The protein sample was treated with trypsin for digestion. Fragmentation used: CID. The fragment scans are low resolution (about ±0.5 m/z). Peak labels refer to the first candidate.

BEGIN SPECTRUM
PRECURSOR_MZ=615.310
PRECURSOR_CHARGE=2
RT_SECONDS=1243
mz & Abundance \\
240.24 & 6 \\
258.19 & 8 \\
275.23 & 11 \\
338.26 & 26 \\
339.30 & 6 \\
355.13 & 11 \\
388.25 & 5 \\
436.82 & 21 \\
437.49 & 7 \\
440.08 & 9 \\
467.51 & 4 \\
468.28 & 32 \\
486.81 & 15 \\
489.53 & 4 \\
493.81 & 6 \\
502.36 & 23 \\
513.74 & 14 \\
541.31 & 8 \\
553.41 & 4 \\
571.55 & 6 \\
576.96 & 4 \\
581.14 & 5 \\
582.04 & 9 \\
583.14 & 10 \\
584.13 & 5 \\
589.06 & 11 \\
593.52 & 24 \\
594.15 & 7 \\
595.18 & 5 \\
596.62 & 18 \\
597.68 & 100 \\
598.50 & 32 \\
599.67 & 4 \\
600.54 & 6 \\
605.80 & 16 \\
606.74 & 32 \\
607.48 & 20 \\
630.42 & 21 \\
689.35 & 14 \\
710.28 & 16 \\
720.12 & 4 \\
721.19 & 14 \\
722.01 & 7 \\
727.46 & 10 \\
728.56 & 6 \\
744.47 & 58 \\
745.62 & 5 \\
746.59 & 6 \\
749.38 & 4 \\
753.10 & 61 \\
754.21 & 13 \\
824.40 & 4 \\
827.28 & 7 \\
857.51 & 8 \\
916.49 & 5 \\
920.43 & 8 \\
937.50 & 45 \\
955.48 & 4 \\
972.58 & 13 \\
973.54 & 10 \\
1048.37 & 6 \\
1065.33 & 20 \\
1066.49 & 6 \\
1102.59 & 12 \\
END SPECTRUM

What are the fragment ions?
- 240.24: b2-H2O
- 258.19: b2
- 275.23: y2
- 355.13: b3-H2O
- 388.25: y3
- 468.28: b4-H2O
- 486.81: y8++
- 502.36: y4
- 606.74: prec-H2O++
- 630.42: y5
- 710.28: b6-H2O
- 727.46: y6-NH3
- 744.47: y6
- 745.62: y6 M+1
- 824.40: b7-H2O
- 857.51: y7
- 937.50: b8-H2O
- 955.48: b8
- 972.58: y8

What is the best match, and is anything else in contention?
EQDLNQNIQK - near certain

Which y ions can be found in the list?
y2, y3, y4, y5, y6, y7 and y8.

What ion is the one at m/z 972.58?
Ion y8 is the peak at m/z 972.58: the last 8 residues (DLNQNIQK), charge 1+.

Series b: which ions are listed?
b2 and b8.